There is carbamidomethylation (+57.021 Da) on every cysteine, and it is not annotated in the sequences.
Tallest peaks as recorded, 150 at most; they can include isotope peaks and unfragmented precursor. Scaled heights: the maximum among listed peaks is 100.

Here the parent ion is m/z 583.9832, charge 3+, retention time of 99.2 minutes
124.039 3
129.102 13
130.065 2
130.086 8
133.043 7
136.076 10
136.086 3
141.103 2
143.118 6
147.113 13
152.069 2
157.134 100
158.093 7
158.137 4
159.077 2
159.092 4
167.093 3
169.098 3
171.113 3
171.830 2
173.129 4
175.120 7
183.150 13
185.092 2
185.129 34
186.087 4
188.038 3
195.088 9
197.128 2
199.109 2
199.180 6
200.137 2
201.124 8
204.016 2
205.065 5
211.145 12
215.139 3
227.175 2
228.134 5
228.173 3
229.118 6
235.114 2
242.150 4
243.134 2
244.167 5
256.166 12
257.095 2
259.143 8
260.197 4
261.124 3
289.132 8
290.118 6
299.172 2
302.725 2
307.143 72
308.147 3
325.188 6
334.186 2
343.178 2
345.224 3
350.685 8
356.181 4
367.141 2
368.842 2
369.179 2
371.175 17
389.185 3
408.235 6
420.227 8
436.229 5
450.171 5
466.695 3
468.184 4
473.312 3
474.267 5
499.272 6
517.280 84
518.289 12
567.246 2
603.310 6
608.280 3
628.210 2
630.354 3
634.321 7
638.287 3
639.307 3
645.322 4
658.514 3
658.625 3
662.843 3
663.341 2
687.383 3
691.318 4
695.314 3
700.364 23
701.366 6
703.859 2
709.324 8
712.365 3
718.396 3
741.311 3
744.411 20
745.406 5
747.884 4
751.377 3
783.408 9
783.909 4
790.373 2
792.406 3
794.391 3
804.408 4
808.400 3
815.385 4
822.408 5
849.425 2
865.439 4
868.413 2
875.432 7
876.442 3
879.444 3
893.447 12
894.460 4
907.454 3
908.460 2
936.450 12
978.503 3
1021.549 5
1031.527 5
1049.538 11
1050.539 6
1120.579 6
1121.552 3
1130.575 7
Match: AIAAVGHGDTIGGIPICK (prob. 99%)
Mods: only the fixed ones
Elemental formula: C76H128N22O23S
Bond coverage: 15 of 17
Source protein: C3H1-type domain-containing protein (CELE_Y53G8AR.9, Q9N3F7)
Taxon: Caenorhabditis elegans
Order not shown by the fragments: A1-I2, G8-D9
Fragment assignments:
- 129.102: y1-H2O
- 130.086: y1-NH3
- 133.043: immonium C(cam)
- 143.118: int. AV-CO
- 147.113: y1
- 157.134: a2
- 158.137: a2 13C
- 167.093: int. GH-CO
- 171.113: int. AV
- 183.150: int. IP-CO
- 185.129: b2
- 195.088: int. GH
- 197.128: int. TI-H2O
- 211.145: int. IP
- 215.139: int. TI
- 228.134: int. AVG
- 228.173: a3
- 242.150: int. AAV
- 256.166: b3
- 259.143: y4²⁺
- 289.132: y2-H2O
- 290.118: y2-NH3
- 299.172: int. AAVG
- 307.143: y2
- 308.147: y2 13C
- 325.188: int. GGIP
- 371.175: int. PIC
- 420.227: y3
- 499.272: y4-H2O
- 517.280: y4
- 518.289: y4 13C
- 630.354: y5
- 634.321: y12²⁺
- 662.843: y13²⁺
- 663.341: y13²⁺ 13C
- 687.383: y6
- 703.859: y14-NH3²⁺
- 712.365: y14²⁺
- 744.411: y7
- 747.884: y15²⁺
- 783.408: y16²⁺
- 783.909: y16²⁺ 13C
- 792.406: b9
- 875.432: b10-H2O
- 876.442: b10-H2O 13C
- 893.447: b10
- 1120.579: b13
- 1130.575: y11

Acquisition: The study covers Caenorhabditis elegans and Homo sapiens. Enzymatic digestion was performed using trypsin. Mass spectrometer: Q Exactive HF. Fragmentation method: HCD.